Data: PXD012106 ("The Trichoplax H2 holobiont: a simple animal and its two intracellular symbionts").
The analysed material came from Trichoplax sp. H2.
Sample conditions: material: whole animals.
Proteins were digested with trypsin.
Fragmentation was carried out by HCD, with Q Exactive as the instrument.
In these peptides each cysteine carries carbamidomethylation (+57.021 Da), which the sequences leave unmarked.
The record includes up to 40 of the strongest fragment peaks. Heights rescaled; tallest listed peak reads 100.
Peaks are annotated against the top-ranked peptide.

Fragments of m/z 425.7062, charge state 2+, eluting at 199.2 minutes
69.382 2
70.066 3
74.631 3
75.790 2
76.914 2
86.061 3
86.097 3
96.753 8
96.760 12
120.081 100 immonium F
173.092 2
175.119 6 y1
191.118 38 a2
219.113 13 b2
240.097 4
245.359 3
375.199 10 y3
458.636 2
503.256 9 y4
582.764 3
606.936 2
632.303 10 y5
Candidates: {"FAEQAER": "near certain, 98%"}
Mods: none
Formula: C36H55N11O13
Theoretical neutral mass: 849.3981 Da
Backbone bonds with an ion: 4 of 6
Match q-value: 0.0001
Order not shown by the fragments: F1-A2, A5-E6